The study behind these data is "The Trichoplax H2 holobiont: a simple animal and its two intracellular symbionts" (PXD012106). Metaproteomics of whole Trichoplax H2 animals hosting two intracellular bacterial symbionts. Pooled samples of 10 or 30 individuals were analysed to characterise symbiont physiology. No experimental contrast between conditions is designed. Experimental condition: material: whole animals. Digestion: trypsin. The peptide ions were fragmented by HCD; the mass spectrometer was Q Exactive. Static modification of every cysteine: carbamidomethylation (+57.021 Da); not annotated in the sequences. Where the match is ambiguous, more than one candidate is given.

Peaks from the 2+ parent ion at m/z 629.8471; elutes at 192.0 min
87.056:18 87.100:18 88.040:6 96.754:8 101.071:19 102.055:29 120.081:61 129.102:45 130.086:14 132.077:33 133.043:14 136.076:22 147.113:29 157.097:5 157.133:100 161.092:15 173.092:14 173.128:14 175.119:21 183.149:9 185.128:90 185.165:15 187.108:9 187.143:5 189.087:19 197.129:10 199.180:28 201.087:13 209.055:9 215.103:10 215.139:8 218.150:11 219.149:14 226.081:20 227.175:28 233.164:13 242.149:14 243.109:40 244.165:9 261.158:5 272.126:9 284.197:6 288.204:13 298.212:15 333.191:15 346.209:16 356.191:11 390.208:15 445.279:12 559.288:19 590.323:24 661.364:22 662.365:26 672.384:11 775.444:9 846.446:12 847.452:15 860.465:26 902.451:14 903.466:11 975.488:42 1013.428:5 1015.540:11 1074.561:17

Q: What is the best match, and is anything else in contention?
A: ALVDGMNLVQAK
How sure: 99%

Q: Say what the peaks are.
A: y1 = 147.113; y2 = 218.150; y3 = 346.209; y4 = 445.279; y8 = 860.465; y9 = 975.488; y10 = 1074.561; b2 = 185.128; b3 = 284.197; y1-H2O = 129.102; y1-NH3 = 130.086; a2 = 157.133; internal VDG = 272.126; N immonium = 87.056; D immonium = 88.040; Q immonium = 101.071